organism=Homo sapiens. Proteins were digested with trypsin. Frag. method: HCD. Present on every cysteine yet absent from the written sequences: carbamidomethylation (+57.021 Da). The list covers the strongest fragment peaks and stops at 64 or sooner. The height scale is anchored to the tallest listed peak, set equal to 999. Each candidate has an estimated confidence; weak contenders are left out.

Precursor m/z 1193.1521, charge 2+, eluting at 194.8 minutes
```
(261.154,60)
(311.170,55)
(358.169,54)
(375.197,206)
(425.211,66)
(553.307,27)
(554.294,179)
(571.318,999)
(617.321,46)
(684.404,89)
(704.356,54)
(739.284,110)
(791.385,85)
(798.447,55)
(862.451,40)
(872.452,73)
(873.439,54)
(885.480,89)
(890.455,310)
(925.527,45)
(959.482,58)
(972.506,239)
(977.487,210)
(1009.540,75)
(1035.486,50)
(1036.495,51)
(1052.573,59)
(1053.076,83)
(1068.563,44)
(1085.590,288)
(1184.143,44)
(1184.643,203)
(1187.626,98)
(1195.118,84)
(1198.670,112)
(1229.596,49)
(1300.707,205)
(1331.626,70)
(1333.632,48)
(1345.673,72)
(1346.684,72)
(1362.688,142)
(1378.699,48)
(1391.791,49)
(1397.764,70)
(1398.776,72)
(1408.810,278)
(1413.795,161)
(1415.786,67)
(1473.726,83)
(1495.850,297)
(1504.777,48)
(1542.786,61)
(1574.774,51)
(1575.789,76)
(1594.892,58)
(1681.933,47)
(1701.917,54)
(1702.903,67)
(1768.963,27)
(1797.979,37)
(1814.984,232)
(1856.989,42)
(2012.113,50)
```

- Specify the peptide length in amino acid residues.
  Number of residues: 23.

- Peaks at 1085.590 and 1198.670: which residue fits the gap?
  The gap equals 113.080 and corresponds to leucine or isoleucine (L/I), which has a residue mass of 113.084.

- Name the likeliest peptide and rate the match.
  1. KLSNSSSSVSPLILSSNLPVNNK, probability 0.99

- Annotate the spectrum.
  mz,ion
261.154,y2
311.170,internal PVN
358.169,y3-17
375.197,y3
425.211,internal PVNN
554.294,y5-17
571.318,y5
617.321,b6
684.404,y6
704.356,b7
791.385,b8
798.447,y7
872.452,b9-18
873.439,b9-17
885.480,y8
890.455,b9
959.482,b10-18
972.506,y9
977.487,b10
1068.563,y10-17
1085.590,y10
1184.143,parent-18^2+
1184.643,parent-17^2+
1187.626,b12
1198.670,y11
1300.707,b13
1391.791,y13-17
1408.810,y13
1413.795,b14
1495.850,y14
1594.892,y15
1681.933,y16
1701.917,b17
1768.963,y17
1797.979,b18-17
1814.984,b18

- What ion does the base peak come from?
  m/z: 571.318 | Ion: y5 | Description: the last 5 residues (PVNNK), charge 1+

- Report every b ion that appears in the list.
  b6, b7, b8, b9, b10, b12, b13, b14, b17 and b18.